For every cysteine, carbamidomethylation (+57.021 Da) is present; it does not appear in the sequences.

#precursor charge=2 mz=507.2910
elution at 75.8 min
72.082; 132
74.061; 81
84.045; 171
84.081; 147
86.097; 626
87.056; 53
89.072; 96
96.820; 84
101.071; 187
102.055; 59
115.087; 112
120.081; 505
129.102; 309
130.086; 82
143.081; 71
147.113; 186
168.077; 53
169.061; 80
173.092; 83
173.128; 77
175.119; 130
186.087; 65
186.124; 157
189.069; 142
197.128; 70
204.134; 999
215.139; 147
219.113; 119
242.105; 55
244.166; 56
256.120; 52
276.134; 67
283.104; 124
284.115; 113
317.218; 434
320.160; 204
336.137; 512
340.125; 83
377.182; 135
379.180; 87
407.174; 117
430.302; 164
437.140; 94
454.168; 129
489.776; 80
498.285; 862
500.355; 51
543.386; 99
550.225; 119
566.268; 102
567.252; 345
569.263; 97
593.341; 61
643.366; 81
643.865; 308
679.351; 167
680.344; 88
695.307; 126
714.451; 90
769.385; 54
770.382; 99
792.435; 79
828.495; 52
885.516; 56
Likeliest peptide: QGNGNLLIGK, near certain
Molecular formula: C43H76N14O14
Mass error: +0.9 ppm
Backbone bonds with an ion: 8 of 9
Order not shown by the fragments: G4-N5
Explained peaks: 204.134 y2; 498.285 prec-H2O++; 86.097 Imm-L/I; 317.218 y3; 567.252 b6-NH3; 129.102 y1-H2O; 101.071 a1; 147.113 y1; 84.045 Imm-Q-NH3; 679.351 b7-H2O; 430.302 y4; 186.124 y2-H2O; 84.081 Imm-K-NH3; 454.168 b5-NH3; 283.104 b3-NH3; 566.268 b6-H2O; 543.386 y5; 714.451 y7; 340.125 b4-NH3; 130.086 y1-NH3; 169.061 b2-NH3; 792.435 b8-H2O; 186.087 b2; 885.516 y9; 168.077 b2-H2O; 87.056 Imm-N; 828.495 y8

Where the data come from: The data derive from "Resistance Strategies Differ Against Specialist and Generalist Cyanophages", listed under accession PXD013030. Conditions of this sample: organism: Synechococcus; treatment: uninfected. The digestion used trypsin. The instrument was Q Exactive, and the fragmentation method was HCD.